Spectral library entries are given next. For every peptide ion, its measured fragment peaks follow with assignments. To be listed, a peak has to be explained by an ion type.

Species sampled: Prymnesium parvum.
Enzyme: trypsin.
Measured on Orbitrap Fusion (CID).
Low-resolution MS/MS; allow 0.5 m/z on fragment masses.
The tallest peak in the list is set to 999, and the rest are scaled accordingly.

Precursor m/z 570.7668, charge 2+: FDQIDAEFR
175.16	84 <y(1)>
235.19	118 <a(2)>
263.09	192 <b(2)>
322.20	426 <y(2)>
391.12	510 <b(3)>
392.16	112 <b(3) isotope>
439.76	324 <y(7)²⁺>
451.20	210 <y(3)>
476.28	233 <a(4)>
486.29	192 <b(4)-H2O>
504.26	477 <b(4)>
522.23	345 <y(4)>
523.25	105 <y(4) isotope>
562.23	655 <precursor-H2O²⁺>
619.19	170 <b(5)>
637.26	999 <y(5)>
690.41	266 <b(6)>
750.41	564 <y(6)>
751.45	280 <y(6) isotope>
878.45	231 <y(7)>
879.52	126 <y(7) isotope>
993.57	74 <y(8)>
Confidence in the match: confident, 99%

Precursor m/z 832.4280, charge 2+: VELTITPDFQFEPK
342.22	22 <b(3)>
425.21	125 <b(4)-H2O>
443.23	70 <b(4)>
528.31	45 <a(5)>
538.32	198 <b(5)-H2O>
556.27	173 <b(5)>
639.40	148 <b(6)-H2O>
657.30	80 <b(6)>
823.46	169 <precursor-H2O²⁺>
1007.50	683 <y(8)>
1108.58	999 <y(9)>
1109.75	37 <y(9) isotope>
1221.54	130 <y(10)>
1273.58	24 <b(11)-H2O>
1291.59	27 <b(11)>
1322.60	104 <y(11)>
1420.81	63 <b(12)>
1517.84	27 <b(13)>
Confidence in the match: confident, 99%

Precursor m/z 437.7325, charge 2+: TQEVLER
175.12	83 <y(1)>
212.12	53 <b(2)-H2O>
230.13	605 <b(2)>
304.14	62 <y(2)>
342.14	22 <b(3)-NH3>
359.16	192 <b(3)>
360.24	20 <b(3) isotope>
417.28	197 <y(3)>
418.23	54 <y(3) isotope>
428.66	152 <precursor-H2O²⁺>
458.20	66 <b(4)>
498.40	24 <y(4)-H2O>
516.40	201 <y(4)>
517.28	72 <y(4) isotope>
571.28	42 <b(5)>
627.38	130 <y(5)-H2O>
645.37	999 <y(5)>
646.33	357 <y(5) isotope>
700.39	28 <b(6)>
Confidence in the match: confident, 99%

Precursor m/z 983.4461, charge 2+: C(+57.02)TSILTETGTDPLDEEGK
444.26	232 <b(4)-H2O or y(4)-H2O>
577.22	210 <y(5)>
676.39	122 <b(6)>
787.45	783 <y(7)>
852.88	155 <y(16)²⁺>
878.31	138 <a(8)>
884.44	133 <y(8)-H2O>
888.35	308 <b(8)-H2O>
902.49	330 <y(8)>
906.62	318 <b(8)>
974.41	153 <precursor-H2O²⁺>
1003.60	119 <y(9)>
1060.52	576 <y(10)>
1161.52	999 <y(11)>
1179.39	177 <b(11)>
1290.43	149 <y(12)>
1389.55	200 <b(13)>
1391.69	584 <y(13)>
1504.65	430 <y(14)>
1762.77	159 <b(16)>
Confidence in the match: confident, 99%